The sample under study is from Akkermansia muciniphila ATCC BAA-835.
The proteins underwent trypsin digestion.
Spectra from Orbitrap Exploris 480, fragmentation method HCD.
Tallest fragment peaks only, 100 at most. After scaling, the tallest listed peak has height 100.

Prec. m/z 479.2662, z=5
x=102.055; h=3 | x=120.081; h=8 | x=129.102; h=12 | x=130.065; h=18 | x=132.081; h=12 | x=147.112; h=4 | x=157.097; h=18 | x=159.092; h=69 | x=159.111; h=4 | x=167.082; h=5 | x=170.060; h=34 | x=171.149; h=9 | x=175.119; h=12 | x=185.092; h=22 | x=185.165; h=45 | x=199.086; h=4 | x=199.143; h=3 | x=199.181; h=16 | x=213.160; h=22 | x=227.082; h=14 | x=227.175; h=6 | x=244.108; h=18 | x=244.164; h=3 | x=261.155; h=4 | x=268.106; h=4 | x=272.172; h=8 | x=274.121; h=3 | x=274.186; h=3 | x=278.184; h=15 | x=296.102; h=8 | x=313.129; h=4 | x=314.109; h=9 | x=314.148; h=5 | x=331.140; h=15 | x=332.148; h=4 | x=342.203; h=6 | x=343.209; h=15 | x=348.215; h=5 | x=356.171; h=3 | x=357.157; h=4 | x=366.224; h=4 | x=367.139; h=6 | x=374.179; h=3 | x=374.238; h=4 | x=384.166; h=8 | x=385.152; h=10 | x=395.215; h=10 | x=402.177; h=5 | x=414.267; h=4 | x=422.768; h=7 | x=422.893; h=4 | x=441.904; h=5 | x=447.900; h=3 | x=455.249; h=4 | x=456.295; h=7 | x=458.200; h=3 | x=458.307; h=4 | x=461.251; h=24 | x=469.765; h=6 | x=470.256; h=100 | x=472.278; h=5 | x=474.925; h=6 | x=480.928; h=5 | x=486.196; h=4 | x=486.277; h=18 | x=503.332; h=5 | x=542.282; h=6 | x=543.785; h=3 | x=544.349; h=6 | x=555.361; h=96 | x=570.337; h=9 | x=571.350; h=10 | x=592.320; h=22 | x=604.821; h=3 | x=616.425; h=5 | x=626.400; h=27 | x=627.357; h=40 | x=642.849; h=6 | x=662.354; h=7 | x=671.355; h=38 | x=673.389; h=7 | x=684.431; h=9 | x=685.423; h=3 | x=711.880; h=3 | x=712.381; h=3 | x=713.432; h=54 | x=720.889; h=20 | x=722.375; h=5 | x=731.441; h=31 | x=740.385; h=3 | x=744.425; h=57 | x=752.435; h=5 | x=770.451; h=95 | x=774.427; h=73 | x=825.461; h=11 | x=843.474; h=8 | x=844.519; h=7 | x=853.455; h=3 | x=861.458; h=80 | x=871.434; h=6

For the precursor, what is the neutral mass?
By the relation M = (m/z − 1.00728) × 5, M is 2391.295 Da.

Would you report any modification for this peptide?
Nope.

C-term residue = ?
The residue is arginine (R).

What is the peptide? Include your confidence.
LVEEAPTLVVGTPDHVKEFRR
P(correct): 99%

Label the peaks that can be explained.
ion	m/z
y1 +R	175.119
y7^2+	486.277
y9^2+ +PD	592.320
y9^3+	395.215
y10^2+ +T	642.849
y11^2+ +G	671.355
y11^3+	447.900
y12^2+ +V	720.889
y12^3+	480.928
b2 +LV	213.160
b3 +E	342.203
b5 +EA	542.282
b7 +PT	740.385
y11-18^2+	662.354
y12-18^2+	711.880
y12-17^2+	712.381
b7-18	722.375
a2	185.165
immonium E	102.055
immonium F	120.081
Probably co-isolated: WGSAPALVR/2 at m/z 478.77, with b2 244.108, y2 274.186, b3 331.140, b4 402.177, y4 458.307, y5 555.361, y6 626.400, y7 713.432, y8 770.451